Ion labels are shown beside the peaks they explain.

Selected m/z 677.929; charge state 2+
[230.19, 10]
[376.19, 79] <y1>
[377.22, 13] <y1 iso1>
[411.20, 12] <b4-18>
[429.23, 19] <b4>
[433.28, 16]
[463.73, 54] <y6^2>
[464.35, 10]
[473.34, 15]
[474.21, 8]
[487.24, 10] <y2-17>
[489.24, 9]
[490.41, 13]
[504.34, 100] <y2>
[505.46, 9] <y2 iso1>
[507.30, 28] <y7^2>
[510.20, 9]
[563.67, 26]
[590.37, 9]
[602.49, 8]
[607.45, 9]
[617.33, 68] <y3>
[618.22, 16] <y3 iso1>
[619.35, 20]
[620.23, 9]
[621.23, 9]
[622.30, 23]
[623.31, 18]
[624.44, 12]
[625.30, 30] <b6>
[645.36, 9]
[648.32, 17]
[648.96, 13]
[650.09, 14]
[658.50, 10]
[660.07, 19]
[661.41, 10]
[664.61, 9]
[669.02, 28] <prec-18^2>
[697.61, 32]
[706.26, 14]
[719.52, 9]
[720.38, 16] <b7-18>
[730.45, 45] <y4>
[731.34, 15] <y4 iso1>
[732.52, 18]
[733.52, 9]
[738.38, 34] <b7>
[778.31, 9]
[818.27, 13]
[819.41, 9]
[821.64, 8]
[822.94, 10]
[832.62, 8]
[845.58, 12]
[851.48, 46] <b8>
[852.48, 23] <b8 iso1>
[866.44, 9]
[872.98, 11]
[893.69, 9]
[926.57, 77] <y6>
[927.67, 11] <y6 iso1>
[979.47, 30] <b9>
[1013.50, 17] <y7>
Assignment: IDISPVLLQK[TMT6plex] - confident, 99%
Mods: a TMT 6/10/11-plex tag on K10; Monoisotopic mass: 1353.8434 Da; Explained intensity: 60%; Protein's organism: Homo sapiens; Precursor neutral mass: 1353.843 Da; Order not fixed by the main ion series: I1-I3, P5-V6

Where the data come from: In terms of species, the sample is from Homo sapiens. The study maps the proximity interactomes of the five C9orf72 dipeptide repeat proteins (polyGA, polyGR, polyPR, polyPA, polyGP; 125 repeats) fused to BioID2 and overexpressed in HEK293T cells, compared with BioID2 alone. Biotinylated proteins were pulled down with streptavidin and quantified in triplicate by TMT multiplexing, and the polyGA–VCP interaction was followed up. Sample details: strain: HEK293T; material: cells; extract: streptavidin pull-down of biotinylated proteins; mixed conditions: BioID2 alone, BioID2-polyGP, -polyGA, -polyPA, -polyGR, -polyPR, pools. Enzyme: trypsin. Run on Orbitrap Fusion Lumos, fragmented with CID. Expect fragment mass errors of up to 0.5 m/z.